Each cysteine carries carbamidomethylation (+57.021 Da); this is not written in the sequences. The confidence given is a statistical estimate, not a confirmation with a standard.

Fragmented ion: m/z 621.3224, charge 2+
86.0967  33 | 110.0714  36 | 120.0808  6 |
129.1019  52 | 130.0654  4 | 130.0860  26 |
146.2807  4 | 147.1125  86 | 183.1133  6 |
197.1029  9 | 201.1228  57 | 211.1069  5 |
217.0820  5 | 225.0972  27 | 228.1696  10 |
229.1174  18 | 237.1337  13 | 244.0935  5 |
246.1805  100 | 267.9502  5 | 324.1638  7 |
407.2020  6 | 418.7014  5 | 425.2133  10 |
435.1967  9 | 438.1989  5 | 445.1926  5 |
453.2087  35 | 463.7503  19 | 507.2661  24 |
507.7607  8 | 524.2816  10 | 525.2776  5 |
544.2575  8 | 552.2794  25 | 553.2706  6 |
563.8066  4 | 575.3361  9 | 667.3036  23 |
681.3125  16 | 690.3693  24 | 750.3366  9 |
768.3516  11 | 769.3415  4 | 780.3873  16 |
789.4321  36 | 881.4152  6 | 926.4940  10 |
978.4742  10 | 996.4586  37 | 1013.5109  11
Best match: DLSHVDLTDVK (confident, 99%)
Mods: none
Formula: C53H88N14O20
Matched intensity: 85%
Cleavages seen: 9 of 10
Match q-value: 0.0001
Protein match: linoleate 8R-lipoxygenase (ASPBRDRAFT_127895, A0A1L9UH05)
Location: 52-62
Taxon: Aspergillus brasiliensis
Precursor neutral mass: 1240.630 Da
Stretches of unproven order: T8-D9
Ions assigned:
| m/z | ion |
|---|---|
| 86.0967 | immonium L/I |
| 110.0714 | immonium H |
| 129.1019 | y1-H2O |
| 130.0860 | y1-NH3 |
| 147.1125 | y1 |
| 197.1029 | SH-CO internal |
| 201.1228 | a2 |
| 211.1069 | b2-H2O |
| 217.0820 | TD internal |
| 225.0972 | SH internal |
| 228.1696 | y2-H2O |
| 229.1174 | b2 |
| 237.1337 | HV internal |
| 246.1805 | y2 |
| 324.1638 | SHV internal |
| 425.2133 | a4 |
| 435.1967 | b4-H2O |
| 445.1926 | DLTD internal |
| 453.2087 | b4 |
| 463.7503 | y8++ |
| 507.2661 | y9++ |
| 524.2816 | a5 |
| 552.2794 | b5 |
| 563.8066 | y10++ |
| 575.3361 | y5 |
| 667.3036 | b6 |
| 690.3693 | y6 |
| 780.3873 | b7 |
| 789.4321 | y7 |
| 926.4940 | y8 |
| 996.4586 | b9 |

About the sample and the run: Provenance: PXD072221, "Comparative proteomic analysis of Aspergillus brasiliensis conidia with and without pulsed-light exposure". Source organism: Aspergillus brasiliensis CBS 101740. Sample conditions: strain: CBS 101740; material: conidia; treatment: untreated control; dose: 0 J/cm2. Proteolysis: trypsin. The peptides were measured on Q Exactive HF.